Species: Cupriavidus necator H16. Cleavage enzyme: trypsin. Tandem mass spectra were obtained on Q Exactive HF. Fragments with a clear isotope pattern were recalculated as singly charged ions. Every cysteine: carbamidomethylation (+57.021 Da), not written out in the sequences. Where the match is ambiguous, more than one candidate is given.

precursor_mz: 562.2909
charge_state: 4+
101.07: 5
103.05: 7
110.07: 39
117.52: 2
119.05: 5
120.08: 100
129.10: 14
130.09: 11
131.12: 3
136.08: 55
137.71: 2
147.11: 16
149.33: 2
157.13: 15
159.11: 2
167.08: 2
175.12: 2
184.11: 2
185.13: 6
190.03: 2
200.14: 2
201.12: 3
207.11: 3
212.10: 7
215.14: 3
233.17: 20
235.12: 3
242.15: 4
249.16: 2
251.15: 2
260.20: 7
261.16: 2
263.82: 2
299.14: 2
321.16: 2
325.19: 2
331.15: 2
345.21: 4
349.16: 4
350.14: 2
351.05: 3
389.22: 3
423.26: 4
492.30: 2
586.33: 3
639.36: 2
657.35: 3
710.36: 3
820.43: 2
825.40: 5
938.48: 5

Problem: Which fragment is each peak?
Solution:
147.11  y1
260.20  y2
423.26  y3
586.33  y4
657.35  y5
820.43  y6
261.16  b2
389.22  b3
639.36  b5
129.10  y1-H2O
130.09  y1-NH3
233.17  a2
184.11  int PN-CO
212.10  int PN
242.15  int IQ
251.15  int LH
325.19  int PNI
349.16  int HPN
350.14  int DYA
492.30  int IQLH
101.07  imm Q
110.07  imm H
120.08  imm F
136.08  imm Y

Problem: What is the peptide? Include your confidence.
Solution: FIQLHPNHPNIDYAYYLK
Estimated probability: 0.99
Close rivals: none

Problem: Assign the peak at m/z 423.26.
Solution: The peak at m/z 423.26 comes from y3, that is, the last 3 residues (YLK), charge 1+.

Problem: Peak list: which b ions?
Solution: b2, b3 and b5.